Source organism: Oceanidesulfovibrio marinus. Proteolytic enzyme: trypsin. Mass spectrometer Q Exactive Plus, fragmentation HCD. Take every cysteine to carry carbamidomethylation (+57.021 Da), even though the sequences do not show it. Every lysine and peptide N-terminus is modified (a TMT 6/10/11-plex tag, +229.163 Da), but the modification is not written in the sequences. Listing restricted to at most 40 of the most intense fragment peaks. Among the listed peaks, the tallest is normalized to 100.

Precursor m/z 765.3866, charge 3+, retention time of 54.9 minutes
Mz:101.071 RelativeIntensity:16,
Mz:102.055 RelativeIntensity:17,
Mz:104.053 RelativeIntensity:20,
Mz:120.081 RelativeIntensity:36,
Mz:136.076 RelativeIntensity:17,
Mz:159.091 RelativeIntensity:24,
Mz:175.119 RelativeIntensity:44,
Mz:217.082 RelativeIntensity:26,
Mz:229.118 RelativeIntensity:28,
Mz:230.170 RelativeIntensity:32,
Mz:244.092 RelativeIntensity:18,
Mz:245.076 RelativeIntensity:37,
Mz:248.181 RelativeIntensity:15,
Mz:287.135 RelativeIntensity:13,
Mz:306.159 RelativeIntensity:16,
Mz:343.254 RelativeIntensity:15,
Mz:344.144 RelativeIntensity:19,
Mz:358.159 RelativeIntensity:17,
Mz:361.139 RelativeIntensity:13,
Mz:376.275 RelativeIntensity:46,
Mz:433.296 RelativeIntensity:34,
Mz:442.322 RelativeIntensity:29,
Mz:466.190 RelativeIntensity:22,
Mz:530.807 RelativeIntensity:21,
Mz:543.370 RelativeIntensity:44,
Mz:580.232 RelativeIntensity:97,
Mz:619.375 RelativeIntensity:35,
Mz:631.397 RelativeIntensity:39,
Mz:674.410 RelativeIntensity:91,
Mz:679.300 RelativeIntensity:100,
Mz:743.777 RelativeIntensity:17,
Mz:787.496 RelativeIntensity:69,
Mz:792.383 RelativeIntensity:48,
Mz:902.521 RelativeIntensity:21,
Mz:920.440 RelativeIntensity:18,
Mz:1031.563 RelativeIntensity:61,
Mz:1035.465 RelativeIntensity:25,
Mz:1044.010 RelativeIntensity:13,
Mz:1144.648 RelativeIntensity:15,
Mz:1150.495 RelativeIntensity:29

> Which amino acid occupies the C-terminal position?
R, arginine.

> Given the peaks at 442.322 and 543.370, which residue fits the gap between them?
The separation is 101.048, consistent with threonine (T) at residue mass 101.048.

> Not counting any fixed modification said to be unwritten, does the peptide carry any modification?
Yes; deamidation on N6.

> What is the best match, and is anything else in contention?
LVTMLN[+0.9840]ELDDQLVNCMR
Confidence: firm, 99%

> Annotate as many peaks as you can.
101.071 = imm Q | 102.055 = imm E | 104.053 = imm M | 175.119 = y1 | 217.082 = internal N[+0.9840]E-CO | 229.118 = internal LN[+0.9840] | 230.170 = tag ion | 244.092 = internal DQ | 245.076 = internal N[+0.9840]E | 306.159 = y2 | 343.254 = b1 | 344.144 = internal LDD | 358.159 = internal LN[+0.9840]E | 442.322 = b2 | 466.190 = y3 | 543.370 = b3 | 580.232 = y4 | 674.410 = b4 | 679.300 = y5 | 787.496 = b5 | 792.383 = y6 | 902.521 = b6 | 920.440 = y7 | 1031.563 = b7 | 1035.465 = y8 | 1144.648 = b8 | 1150.495 = y9